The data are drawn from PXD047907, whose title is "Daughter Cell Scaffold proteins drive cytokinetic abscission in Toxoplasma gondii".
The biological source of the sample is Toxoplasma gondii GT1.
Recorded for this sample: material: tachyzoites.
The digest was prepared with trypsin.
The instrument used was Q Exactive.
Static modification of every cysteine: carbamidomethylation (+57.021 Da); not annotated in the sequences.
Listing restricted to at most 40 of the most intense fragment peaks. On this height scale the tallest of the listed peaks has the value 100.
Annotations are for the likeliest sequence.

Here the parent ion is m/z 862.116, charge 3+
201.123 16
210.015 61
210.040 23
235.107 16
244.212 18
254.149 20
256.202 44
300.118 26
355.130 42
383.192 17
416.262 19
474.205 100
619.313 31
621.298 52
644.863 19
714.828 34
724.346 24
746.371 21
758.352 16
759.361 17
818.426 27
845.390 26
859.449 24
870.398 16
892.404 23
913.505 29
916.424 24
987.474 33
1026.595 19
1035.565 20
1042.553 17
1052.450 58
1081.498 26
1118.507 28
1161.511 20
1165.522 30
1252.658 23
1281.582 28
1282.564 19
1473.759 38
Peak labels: y7 619.313, y10 +DSA 892.404, y11 +C 1052.450, y12 +I 1165.522, b10 1035.565, y9-H2O 759.361, b13-H2O^2 644.863
Best candidate: VPAVRPCAALLASLICDSAGASTAGR
Confidence in the match: uncertain
Measured neutral mass: 2583.326 Da